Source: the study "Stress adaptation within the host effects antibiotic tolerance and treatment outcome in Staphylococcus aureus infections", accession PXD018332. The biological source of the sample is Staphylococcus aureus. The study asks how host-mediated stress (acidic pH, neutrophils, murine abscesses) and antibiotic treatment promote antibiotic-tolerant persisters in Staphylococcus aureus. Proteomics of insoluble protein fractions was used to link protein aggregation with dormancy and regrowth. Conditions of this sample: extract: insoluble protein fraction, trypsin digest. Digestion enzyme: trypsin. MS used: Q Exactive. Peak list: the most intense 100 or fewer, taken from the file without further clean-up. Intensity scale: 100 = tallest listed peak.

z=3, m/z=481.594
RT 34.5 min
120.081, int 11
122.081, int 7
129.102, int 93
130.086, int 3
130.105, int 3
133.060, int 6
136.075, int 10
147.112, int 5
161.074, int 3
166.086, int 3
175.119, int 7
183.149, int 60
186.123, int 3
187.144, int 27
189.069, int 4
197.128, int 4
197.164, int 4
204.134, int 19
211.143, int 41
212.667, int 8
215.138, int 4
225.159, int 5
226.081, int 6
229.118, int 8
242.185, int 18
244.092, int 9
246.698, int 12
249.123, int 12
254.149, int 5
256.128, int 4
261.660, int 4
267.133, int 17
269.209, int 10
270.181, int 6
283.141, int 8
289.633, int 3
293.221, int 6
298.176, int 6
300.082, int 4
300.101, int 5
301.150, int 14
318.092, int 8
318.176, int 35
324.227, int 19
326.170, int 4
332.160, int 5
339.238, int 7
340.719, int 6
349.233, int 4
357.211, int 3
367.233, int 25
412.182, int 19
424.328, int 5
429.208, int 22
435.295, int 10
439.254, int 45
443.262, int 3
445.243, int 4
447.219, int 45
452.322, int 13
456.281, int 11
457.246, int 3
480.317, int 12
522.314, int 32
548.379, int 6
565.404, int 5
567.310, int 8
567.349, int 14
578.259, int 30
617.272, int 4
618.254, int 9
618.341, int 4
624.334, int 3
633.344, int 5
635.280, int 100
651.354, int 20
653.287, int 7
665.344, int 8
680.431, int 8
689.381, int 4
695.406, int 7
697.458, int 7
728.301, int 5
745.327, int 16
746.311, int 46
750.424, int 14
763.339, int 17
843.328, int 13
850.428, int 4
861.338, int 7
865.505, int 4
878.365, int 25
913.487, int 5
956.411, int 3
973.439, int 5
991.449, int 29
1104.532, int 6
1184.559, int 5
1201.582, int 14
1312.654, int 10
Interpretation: LKPILDQGMENGK
Conf.: very strong, 99%
Other possibilities: none
Modified residues: none; Molecular formula: C62H107N17O20S; Monoisotopic mass: 1441.7599 Da; Share of listed intensity explained: 66%; Source protein: Uroporphyrinogen decarboxylase (hemE, P67419); Protein positions: 302-314; Measured neutral mass: 1441.760 Da
Fragment annotation: 129.10 -> y(1)-18, 130.09 -> y(1)-17, 130.11 -> y(1)-18 iso1, 147.11 -> y(1), 161.07 -> internal GM-28, 183.15 -> internal PI-28, 186.12 -> y(2)-18, 189.07 -> internal GM, 204.13 -> y(2), 211.14 -> internal PI, 225.16 -> b(2)-17, 229.12 -> internal LD, 242.19 -> b(2), 244.09 -> internal DQ, 289.63 -> y(5)^2, 301.15 -> y(3)-17, 318.18 -> y(3), 324.23 -> internal PIL, 339.24 -> b(3), 340.72 -> b(6)^2, 424.33 -> a(4), 429.21 -> y(4)-18, 435.30 -> b(4)-17, 439.25 -> internal PILD, 447.22 -> y(4), 452.32 -> b(4), 548.38 -> b(5)-17, 565.40 -> b(5), 567.31 -> internal PILDQ, 578.26 -> y(5), 617.27 -> y(6)-18, 618.25 -> y(6)-17, 624.33 -> internal PILDQG, 635.28 -> y(6), 665.34 -> y(12)^2, 680.43 -> b(6), 745.33 -> y(7)-18, 746.31 -> y(7)-17, 763.34 -> y(7), 861.34 -> y(8)-17, 865.51 -> b(8), 878.37 -> y(8), 973.44 -> y(9)-18, 991.45 -> y(9), 1104.53 -> y(10), 1184.56 -> y(11)-17, 1201.58 -> y(11), 1312.65 -> y(12)-17